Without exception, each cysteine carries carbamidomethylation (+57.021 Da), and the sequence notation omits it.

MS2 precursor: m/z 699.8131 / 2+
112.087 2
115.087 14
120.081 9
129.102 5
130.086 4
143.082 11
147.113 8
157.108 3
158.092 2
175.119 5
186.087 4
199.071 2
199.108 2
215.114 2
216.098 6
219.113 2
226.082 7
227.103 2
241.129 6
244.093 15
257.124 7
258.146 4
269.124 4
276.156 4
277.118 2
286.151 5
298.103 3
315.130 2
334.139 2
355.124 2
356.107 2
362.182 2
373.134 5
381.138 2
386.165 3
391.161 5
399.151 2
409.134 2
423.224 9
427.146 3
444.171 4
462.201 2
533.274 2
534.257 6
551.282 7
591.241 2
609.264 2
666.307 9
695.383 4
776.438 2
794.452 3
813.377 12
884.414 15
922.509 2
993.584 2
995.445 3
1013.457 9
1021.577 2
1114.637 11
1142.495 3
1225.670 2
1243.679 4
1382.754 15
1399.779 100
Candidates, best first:
1) AANEEAFDQFEK: 99%
Molecular formula: C61H87N15O23; Calculated monoisotopic mass: 1397.6099 Da; Precursor error: +1.2 ppm; Residues whose order the peaks leave open: none
Annotation:
a2 115.09
Imm-F 120.08
y1-H2O 129.10
y1-NH3 130.09
b2 143.08
y1 147.11
b3 257.12
y2-H2O 258.15
y2 276.16
internal ANE 315.13
internal AFD 334.14
internal NEE-H2O 355.12
internal NEE 373.13
b4 386.17
internal FDQ 391.16
y3 423.22
internal ANEE 444.17
internal AFDQ 462.20
y4-H2O 533.27
y4-NH3 534.26
y4 551.28
y5 666.31
y6 813.38
y7 884.41
y8-H2O 995.45
y8 1013.46
y9 1142.50

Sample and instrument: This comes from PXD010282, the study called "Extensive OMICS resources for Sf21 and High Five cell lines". The study's record names Spodoptera frugiperda and Trichoplusia ni. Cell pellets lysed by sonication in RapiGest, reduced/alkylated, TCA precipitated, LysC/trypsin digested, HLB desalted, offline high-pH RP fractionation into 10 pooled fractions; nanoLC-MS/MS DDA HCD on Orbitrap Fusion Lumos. The proteins underwent trypsin digestion. The software merged each recognised isotope cluster into one peak at charge 1.